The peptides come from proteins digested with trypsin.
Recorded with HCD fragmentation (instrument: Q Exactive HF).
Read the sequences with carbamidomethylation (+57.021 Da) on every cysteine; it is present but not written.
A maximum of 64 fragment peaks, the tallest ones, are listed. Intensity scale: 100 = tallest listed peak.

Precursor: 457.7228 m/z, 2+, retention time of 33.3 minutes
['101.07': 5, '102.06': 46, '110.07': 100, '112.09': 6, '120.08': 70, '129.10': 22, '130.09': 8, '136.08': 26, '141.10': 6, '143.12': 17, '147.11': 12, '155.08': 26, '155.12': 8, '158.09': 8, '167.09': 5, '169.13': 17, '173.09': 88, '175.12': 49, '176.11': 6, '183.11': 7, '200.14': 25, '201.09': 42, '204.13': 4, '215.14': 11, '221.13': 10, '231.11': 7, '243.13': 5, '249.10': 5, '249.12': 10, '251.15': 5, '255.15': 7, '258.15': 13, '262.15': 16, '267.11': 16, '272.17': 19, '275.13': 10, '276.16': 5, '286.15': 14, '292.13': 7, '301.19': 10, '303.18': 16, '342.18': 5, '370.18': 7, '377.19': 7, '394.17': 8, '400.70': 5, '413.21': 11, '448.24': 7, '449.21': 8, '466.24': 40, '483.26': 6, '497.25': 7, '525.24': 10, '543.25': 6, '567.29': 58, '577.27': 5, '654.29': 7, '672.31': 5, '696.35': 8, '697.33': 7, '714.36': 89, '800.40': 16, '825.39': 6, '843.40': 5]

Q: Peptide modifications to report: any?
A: Nope.

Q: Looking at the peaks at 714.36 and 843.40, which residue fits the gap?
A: A residue mass of 129.04, that of glutamate (E), matches the observed gap of 129.04.

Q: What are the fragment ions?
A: 714.36 -> y5, 173.09 -> a2, 120.08 -> F immonium, 567.29 -> y4, 175.12 -> y1, 102.06 -> E immonium, 201.09 -> b2, 466.24 -> y3, 136.08 -> Y immonium, 303.18 -> y2, 286.15 -> y2-NH3, 221.13 -> FT-CO internal, 249.12 -> FT internal, 158.09 -> y1-NH3, 696.35 -> y5-H2O, 231.11 -> FT-H2O internal, 292.13 -> YQ internal, 697.33 -> y5-NH3, 825.39 -> y6-H2O, 112.09 -> R-NH3 immonium, 101.07 -> Q immonium, 843.40 -> y6

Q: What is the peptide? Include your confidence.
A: AEFTYQR (prob. 0.99)